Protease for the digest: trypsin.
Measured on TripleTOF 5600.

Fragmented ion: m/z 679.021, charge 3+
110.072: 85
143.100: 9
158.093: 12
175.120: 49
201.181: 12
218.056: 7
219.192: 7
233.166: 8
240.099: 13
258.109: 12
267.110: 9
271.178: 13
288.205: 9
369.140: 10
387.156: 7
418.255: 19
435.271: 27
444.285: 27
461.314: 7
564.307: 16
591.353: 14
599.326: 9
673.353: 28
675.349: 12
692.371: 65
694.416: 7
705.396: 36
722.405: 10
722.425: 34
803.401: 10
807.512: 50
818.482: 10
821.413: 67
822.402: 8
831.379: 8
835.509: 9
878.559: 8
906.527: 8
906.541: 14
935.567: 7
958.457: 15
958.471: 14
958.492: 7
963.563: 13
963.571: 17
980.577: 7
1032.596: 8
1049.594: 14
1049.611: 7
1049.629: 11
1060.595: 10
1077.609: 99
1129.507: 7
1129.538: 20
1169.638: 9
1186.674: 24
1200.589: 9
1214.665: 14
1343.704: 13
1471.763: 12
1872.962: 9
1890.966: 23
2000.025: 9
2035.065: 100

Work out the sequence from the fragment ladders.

Neutral mass 2034.041 Da (precursor m/z 679.021, 3+).

y series, reading in from the C-terminus, initial value water plus a proton (19.018):
y1 175.120: +156.102 = R
y2 288.205: +113.085 = L/I
y3 435.271: +147.066 = F
y4 564.307: +129.036 = E
y5 692.371: +128.064 = Q
y6 821.413: +129.042 = E
y7 958.471: +137.058 = H
y9 1129.538: +171.067 = possibly G + N (order not shown)
y10 1200.589: +71.051 = A
Remainder from the last y ion to MH+: 834.46 = unidentified residues

The b series is read from the N-terminus and starts from a proton (1.007):
b1 461.314: +460.307 = R with the terminal +304.21
b3 722.425: +261.111 = possibly F + N (order not shown)
b4 835.509: +113.084 = L/I
b5 906.541: +71.032 = A
b6 963.571: +57.030 = G
b7 1077.609: +114.038 = N
b8 1214.665: +137.056 = H
b9 1343.704: +129.039 = E
b10 1471.763: +128.059 = Q

Result: [iTRAQ8plex]-R(261.111 Da)LAGNHEQEFLR, incomplete where a mass is shown. L is written for L/I.

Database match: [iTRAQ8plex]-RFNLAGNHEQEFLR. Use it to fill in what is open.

FN weighs 261.111, for the gap of 261.111.
The peptide's calculated mass is 2034.070 Da.

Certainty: 99%
Labelled peaks: {"Imm-H": 110.072, "y(1)-NH3": 158.093, "y(1)": 175.120, "EQ-H2O internal": 240.099, "EQ internal": 258.109, "HE internal": 267.110, "y(2)-NH3": 271.178, "y(2)": 288.205, "b(4)^2": 418.255, "y(3)": 435.271, "b(1)": 461.314, "y(4)": 564.307, "b(2)-NH3": 591.353, "b(8)-NH3^2": 599.326, "precursor-NH3^3": 673.353, "y(5)-NH3": 675.349, "y(5)": 692.371, "b(3)-NH3": 705.396, "b(3)": 722.425, "y(6)-H2O": 803.401, "a(4)": 807.512, "b(4)-NH3": 818.482, "y(6)": 821.413, "b(4)": 835.509, "b(5)": 906.541, "a(6)": 935.567, "y(7)": 958.471, "b(6)": 963.571, "a(7)": 1049.611, "b(7)-NH3": 1060.595, "b(7)": 1077.609, "y(9)": 1129.538, "a(8)": 1186.674, "y(10)": 1200.589, "b(8)": 1214.665, "b(9)": 1343.704, "b(10)": 1471.763, "precursor": 2035.065}